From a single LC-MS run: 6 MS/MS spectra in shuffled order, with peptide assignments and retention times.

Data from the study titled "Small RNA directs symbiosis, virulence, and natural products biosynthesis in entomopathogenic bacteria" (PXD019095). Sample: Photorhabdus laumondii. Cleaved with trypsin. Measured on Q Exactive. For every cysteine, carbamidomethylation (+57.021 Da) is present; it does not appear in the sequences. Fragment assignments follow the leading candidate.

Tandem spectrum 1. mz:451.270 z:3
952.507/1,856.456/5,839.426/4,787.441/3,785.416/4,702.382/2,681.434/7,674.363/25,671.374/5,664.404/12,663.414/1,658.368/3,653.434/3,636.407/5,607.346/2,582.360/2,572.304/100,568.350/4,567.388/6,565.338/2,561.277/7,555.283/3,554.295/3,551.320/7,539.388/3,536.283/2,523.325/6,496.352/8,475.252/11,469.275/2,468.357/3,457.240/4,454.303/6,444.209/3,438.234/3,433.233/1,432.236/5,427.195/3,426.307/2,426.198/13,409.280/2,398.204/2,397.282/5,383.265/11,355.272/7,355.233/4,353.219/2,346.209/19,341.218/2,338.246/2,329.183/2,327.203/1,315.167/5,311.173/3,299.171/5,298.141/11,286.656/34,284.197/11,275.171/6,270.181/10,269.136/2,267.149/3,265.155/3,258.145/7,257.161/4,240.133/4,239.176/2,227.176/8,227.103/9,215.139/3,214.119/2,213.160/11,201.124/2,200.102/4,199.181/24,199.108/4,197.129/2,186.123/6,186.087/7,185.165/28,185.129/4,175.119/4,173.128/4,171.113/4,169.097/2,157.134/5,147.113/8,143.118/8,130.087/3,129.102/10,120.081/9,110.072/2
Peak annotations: {"129.102": "y1-H2O", "130.087": "y1-NH3", "143.118": "int. GL-CO", "147.113": "y1", "157.134": "int. LA-CO", "171.113": "int. GL", "185.129": "int. LA", "185.165": "a2", "186.087": "int. AN", "186.123": "int. NV-CO", "197.129": "int. VP", "199.108": "int. PE-CO", "200.102": "int. AQ", "213.160": "b2", "214.119": "int. NV", "227.103": "int. PE", "257.161": "y2-H2O", "258.145": "y2-NH3", "270.181": "b3", "275.171": "y2", "284.197": "int. GLL", "286.656": "y5^2", "298.141": "int. PEA", "299.171": "int. LAN", "311.173": "int. NVP", "329.183": "y3-NH3", "346.209": "y3", "355.233": "int. GLLA", "355.272": "a4", "383.265": "b4", "426.198": "int. PEAQ", "427.195": "int. PEAQ iso1", "457.240": "y4-H2O", "468.357": "a5", "475.252": "y4", "496.352": "b5", "539.388": "a6", "554.295": "y5-H2O", "555.283": "y5-NH3", "567.388": "b6", "572.304": "y5", "653.434": "a7", "663.414": "b7-H2O", "664.404": "b7-NH3", "671.374": "y6", "681.434": "b7", "785.416": "y7", "839.426": "y8-NH3", "856.456": "y8", "952.507": "y9-NH3"}
Leading candidate: LVGLLANVPEAQK [very high, 99%]
Apparently also in the isolation window: LILEAWR, 2+, precursor 450.77. Ions: y1 175.119, b2 227.176, y3 432.236, y4 561.277, y5 674.363, y6 787.441
tR = 47.1 min

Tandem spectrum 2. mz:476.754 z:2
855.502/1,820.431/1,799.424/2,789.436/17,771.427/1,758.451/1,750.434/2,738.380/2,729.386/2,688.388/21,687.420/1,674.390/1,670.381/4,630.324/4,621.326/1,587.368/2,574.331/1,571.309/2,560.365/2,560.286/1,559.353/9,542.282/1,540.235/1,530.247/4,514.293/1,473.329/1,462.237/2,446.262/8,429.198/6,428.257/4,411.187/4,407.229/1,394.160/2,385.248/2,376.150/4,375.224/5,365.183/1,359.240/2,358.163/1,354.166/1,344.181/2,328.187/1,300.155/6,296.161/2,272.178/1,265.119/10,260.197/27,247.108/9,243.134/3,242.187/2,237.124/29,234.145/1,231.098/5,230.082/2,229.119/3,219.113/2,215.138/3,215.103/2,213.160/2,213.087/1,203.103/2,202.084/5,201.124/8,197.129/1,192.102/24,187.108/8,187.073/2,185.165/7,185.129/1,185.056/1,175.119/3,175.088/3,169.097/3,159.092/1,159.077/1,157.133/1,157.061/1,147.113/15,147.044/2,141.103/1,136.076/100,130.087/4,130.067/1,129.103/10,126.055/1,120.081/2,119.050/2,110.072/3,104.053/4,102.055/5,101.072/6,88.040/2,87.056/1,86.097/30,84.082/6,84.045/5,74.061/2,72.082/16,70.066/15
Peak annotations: {"74.061": "Imm-T", "84.045": "Imm-E-H2O", "84.082": "Imm-K-NH3", "86.097": "Imm-L/I", "88.040": "Imm-D", "102.055": "Imm-E", "129.103": "y1-H2O", "130.087": "y1-NH3", "136.076": "Imm-Y", "147.113": "y1", "157.133": "int. LA-CO", "159.077": "int. AD-CO", "185.129": "int. LA", "187.073": "int. AD", "201.124": "int. DI-CO", "203.103": "int. TE-CO", "213.087": "int. TE-H2O", "215.138": "int. EL-CO", "229.119": "int. DI", "231.098": "int. TE", "237.124": "a2", "242.187": "y2-H2O", "243.134": "int. EL", "247.108": "b2-H2O", "260.197": "y2", "265.119": "b2", "300.155": "int. LAD", "344.181": "int. TEL", "375.224": "y3", "376.150": "b3-H2O", "394.160": "b3", "428.257": "y4-H2O", "429.198": "int. ELAD", "446.262": "y4", "670.381": "y6-H2O", "688.388": "y6", "771.427": "y7-H2O", "789.436": "y7"}
Leading candidate: YTELADIK [very high, 99%]
tR = 26.2 min

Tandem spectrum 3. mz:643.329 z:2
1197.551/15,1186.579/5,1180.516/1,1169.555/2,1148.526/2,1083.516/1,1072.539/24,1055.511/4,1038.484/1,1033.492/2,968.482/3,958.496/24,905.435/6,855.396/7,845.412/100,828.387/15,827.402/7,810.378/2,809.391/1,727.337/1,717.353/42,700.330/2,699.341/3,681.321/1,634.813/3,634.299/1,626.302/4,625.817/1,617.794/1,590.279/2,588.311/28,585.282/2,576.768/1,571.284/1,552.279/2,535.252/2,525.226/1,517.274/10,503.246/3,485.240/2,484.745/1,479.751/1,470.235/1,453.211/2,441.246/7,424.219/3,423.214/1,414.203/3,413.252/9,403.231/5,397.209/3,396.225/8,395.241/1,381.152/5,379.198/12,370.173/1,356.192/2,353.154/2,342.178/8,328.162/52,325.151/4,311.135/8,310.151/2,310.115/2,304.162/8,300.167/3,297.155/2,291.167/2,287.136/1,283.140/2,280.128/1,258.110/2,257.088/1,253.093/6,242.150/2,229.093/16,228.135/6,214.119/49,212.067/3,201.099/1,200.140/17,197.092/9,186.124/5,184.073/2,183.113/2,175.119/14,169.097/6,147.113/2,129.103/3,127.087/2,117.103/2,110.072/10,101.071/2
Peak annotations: {"101.071": "Imm-Q", "175.119": "y1", "186.124": "a2", "197.092": "b2-NH3", "200.140": "int. NI-CO", "201.099": "int. NN-CO", "214.119": "b2", "228.135": "int. NI", "229.093": "int. NN", "242.150": "int. IQ", "258.110": "int. QE", "287.136": "y2-NH3", "300.167": "a3", "304.162": "y2", "310.151": "b3-H2O", "311.135": "b3-NH3", "328.162": "b3", "342.178": "int. NNI", "356.192": "int. NIQ", "403.231": "y3", "413.252": "a4", "414.203": "y7-H2O^2", "423.214": "y7^2", "424.219": "b4-NH3", "441.246": "b4", "470.235": "int. NNIQ", "479.751": "y8^2", "485.240": "int. NIQE", "517.274": "y4", "552.279": "b5-NH3", "571.284": "y5-NH3", "585.282": "y10-NH3^2", "588.311": "y5", "634.813": "precursor-NH3^2", "681.321": "b6-NH3", "699.341": "y6-H2O", "700.330": "y6-NH3", "717.353": "y6", "827.402": "y7-H2O", "828.387": "y7-NH3", "845.412": "y7", "958.496": "y8", "1055.511": "y9-NH3", "1072.539": "y9", "1169.555": "y10-NH3", "1186.579": "y10"}
Leading candidate: VNNIQEANVER [very high, 99%]
tR = 16.9 min

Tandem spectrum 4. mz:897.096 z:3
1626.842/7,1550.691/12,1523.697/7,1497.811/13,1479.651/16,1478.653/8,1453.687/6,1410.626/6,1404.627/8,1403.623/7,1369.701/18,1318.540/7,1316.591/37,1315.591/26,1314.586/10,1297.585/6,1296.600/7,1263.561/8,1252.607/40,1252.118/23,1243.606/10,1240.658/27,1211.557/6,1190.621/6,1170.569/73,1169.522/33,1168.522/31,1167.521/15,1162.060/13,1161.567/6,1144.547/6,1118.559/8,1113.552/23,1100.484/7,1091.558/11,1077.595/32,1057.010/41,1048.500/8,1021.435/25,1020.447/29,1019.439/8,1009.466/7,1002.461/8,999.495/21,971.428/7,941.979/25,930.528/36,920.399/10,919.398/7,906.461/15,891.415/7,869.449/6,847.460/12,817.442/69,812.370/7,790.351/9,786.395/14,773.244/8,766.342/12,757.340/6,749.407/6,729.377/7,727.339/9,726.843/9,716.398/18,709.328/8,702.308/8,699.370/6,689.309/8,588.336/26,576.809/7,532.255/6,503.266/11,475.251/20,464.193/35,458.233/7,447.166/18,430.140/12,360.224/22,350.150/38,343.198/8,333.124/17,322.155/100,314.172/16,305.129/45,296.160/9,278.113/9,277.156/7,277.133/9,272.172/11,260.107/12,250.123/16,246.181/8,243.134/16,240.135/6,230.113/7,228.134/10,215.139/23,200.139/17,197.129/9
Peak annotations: {"197.129": "int. IT-H2O", "200.139": "int. NI-CO", "215.139": "int. IT", "228.134": "int. NI", "230.113": "int. TQ", "246.181": "y2", "250.123": "int. YN-CO", "278.113": "int. YN", "322.155": "a2", "343.198": "y3-NH3", "350.150": "b2", "360.224": "y3", "447.166": "b3-NH3", "464.193": "b3", "475.251": "y4", "588.336": "y5", "699.370": "y6-NH3", "716.398": "y6", "749.407": "y12^2", "817.442": "y7", "891.415": "precursor-NH3^3", "906.461": "y15^2", "930.528": "y8", "941.979": "y16^2", "999.495": "y17^2", "1048.500": "y18-NH3^2", "1057.010": "y18^2", "1077.595": "y9", "1113.552": "y19^2", "1161.567": "y20-H2O^2", "1162.060": "y20-NH3^2", "1170.569": "y20^2", "1240.658": "y10", "1369.701": "y11", "1626.842": "y13"}
Leading candidate: WYNIDDAGQEKEYFITQLDNVK [very high, 99%]
tR = 59.4 min

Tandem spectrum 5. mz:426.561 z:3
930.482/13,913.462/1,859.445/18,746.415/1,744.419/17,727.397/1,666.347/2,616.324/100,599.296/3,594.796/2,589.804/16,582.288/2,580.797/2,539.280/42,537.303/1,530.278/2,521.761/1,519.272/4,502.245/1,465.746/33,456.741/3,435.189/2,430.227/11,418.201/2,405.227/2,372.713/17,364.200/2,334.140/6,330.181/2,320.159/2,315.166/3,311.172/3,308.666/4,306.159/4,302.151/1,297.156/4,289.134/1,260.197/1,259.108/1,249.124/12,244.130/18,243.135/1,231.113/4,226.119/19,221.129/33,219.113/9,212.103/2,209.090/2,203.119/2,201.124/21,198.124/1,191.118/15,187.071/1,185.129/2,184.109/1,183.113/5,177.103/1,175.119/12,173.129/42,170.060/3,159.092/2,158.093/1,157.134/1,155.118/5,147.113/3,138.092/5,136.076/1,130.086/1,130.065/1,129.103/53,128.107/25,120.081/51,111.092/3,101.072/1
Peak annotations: {"120.081": "Imm-F", "158.093": "y1-NH3", "173.129": "a2", "175.119": "y1", "183.113": "b2-H2O", "184.109": "int. PN-CO", "187.071": "int. AD", "191.118": "int. FA-CO", "201.124": "b2", "203.119": "y3^2", "212.103": "int. PN", "219.113": "int. FA", "221.129": "int. TF-CO", "231.113": "int. VM", "244.130": "int. DK", "249.124": "int. TF", "289.134": "y2-NH3", "302.151": "int. TFA-H2O", "306.159": "y2", "308.666": "y5^2", "311.172": "int. PNV", "315.166": "int. ADK", "320.159": "int. TFA", "330.181": "b3-H2O", "334.140": "int. FAD", "364.200": "y6-NH3^2", "372.713": "y6^2", "405.227": "y3", "430.227": "y7^2", "435.189": "int. TFAD", "456.741": "y8-H2O^2", "465.746": "y8^2", "502.245": "y4-NH3", "519.272": "y4", "530.278": "y9-H2O^2", "539.280": "y9^2", "580.797": "y10-H2O^2", "589.804": "y10^2", "599.296": "y5-NH3", "616.324": "y5", "727.397": "y6-NH3", "744.419": "y6", "859.445": "y7", "913.462": "y8-NH3", "930.482": "y8"}
Leading candidate: VTFADKPNVMR [very high, 99%]
tR = 23.9 min

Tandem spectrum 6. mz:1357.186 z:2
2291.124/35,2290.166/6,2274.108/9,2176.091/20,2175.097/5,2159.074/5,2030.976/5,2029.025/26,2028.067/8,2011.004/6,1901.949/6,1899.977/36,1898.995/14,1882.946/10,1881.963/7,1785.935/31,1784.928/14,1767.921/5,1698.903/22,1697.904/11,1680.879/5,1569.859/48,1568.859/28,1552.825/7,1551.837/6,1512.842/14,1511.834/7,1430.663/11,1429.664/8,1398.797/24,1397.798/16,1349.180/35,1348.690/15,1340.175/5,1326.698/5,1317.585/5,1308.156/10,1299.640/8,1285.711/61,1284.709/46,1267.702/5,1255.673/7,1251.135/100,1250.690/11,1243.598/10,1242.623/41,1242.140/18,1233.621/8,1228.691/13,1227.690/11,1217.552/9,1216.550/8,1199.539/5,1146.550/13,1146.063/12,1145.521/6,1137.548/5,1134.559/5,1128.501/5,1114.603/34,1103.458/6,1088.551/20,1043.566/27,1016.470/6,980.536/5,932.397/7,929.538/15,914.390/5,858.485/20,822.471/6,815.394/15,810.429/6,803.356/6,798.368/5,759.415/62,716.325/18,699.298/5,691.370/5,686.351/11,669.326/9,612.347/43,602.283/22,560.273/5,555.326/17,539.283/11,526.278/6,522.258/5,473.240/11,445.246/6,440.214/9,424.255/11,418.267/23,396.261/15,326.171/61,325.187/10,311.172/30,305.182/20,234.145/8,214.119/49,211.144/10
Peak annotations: {"211.144": "int. PI", "214.119": "b2", "234.145": "y2", "305.182": "y3", "311.172": "b3", "325.187": "int. NPI", "326.171": "int. PID", "396.261": "a4", "418.267": "y4", "424.255": "b4", "440.214": "int. NPID", "473.240": "int. PIDF", "522.258": "b5-NH3", "539.283": "b5", "555.326": "y5", "602.283": "int. PIDFE", "612.347": "y6", "669.326": "b6-NH3", "686.351": "b6", "716.325": "int. PIDFEN", "759.415": "y7", "798.368": "b7-NH3", "815.394": "b7", "858.485": "y8", "1016.470": "b9", "1043.566": "y10", "1114.603": "y11", "1145.521": "b10", "1227.690": "y12", "1228.691": "y12 iso1", "1284.709": "y13", "1285.711": "y13 iso1", "1397.798": "y14", "1398.797": "y14 iso1", "1429.664": "b13", "1430.663": "b13 iso1", "1511.834": "y15", "1551.837": "y16-NH3", "1552.825": "y16-NH3 iso1", "1568.859": "y16", "1569.859": "y16 iso1", "1680.879": "y17-NH3", "1697.904": "y17", "1767.921": "y18-NH3", "1784.928": "y18", "1881.963": "y19-NH3", "1882.946": "y19-NH3 iso1", "2011.004": "y20-NH3", "2175.097": "y21"}
Leading candidate: VNPIDFENSEGNLGLANAVFGHLASK [very high, 99%]
tR = 69.1 min